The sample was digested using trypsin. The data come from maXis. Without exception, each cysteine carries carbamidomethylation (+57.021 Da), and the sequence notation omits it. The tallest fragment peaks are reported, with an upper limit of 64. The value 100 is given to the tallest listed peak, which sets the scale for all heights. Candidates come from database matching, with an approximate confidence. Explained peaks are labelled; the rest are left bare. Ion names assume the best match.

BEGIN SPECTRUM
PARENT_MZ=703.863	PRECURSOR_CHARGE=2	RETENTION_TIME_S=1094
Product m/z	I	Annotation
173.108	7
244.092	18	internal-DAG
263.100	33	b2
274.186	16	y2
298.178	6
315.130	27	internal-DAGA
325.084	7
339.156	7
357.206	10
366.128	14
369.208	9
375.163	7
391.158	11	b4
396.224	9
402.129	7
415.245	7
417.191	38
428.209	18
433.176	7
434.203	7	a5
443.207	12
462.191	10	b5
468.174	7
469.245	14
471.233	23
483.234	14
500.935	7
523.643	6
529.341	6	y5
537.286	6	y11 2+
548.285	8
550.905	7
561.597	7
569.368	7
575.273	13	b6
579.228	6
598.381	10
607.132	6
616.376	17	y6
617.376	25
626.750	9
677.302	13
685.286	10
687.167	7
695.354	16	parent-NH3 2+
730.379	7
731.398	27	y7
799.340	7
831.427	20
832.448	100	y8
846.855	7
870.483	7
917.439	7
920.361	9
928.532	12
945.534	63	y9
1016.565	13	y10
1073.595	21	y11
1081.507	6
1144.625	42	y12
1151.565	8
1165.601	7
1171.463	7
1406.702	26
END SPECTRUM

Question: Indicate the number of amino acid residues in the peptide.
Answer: Length: 14 residues.

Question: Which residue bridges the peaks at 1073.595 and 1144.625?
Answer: Gap: 71.030 | Match: alanine (A) | Residue mass: 71.037

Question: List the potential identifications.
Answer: FDAGALTDSIAAVR
Certainty: 0.99
Other contenders: none found

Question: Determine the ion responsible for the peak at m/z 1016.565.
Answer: m/z 1016.565 is identified as y10, representing the last 10 residues (ALTDSIAAVR), charge 1+.

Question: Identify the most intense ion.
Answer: The peak at m/z 832.448 comes from y8, that is, the last 8 residues (TDSIAAVR), charge 1+.

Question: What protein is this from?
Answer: Transducer protein Htr6 (htr6, B0R461), residues 234 to 247.

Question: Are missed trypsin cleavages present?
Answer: There are none.